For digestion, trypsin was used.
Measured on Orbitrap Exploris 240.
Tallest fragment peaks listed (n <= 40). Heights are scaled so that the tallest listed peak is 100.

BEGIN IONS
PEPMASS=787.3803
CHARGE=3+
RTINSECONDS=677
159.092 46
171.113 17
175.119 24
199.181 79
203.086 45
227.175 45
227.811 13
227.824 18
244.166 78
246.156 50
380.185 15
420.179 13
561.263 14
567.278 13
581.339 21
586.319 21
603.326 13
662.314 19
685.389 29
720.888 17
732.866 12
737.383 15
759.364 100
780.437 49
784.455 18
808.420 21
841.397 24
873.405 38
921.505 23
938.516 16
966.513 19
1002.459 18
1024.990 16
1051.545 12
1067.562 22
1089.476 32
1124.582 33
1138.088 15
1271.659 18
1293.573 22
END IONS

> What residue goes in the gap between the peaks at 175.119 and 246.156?
The residue mass of alanine (A) is 71.037, which matches the gap of 71.037.

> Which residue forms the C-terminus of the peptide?
Arginine, i.e. R.

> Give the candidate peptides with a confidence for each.
- DRPIVQAWTGFSENPTAEDAR - 0.99

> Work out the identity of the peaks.
175.119 -> y1 | 246.156 -> y2 | 561.263 -> y5 | 662.314 -> y6 | 759.364 -> y7 | 380.185 -> y7 2+ | 873.405 -> y8 | 1002.459 -> y9 | 1089.476 -> y10 | 1293.573 -> y12 | 581.339 -> b5 | 780.437 -> b7 | 966.513 -> b8 | 1067.562 -> b9 | 1124.582 -> b10 | 1271.659 -> b11 | 841.397 -> b15-NH3 2+ | 938.516 -> a8 | 159.092 -> immonium W

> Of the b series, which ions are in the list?
b5, b7, b8, b9, b10 and b11.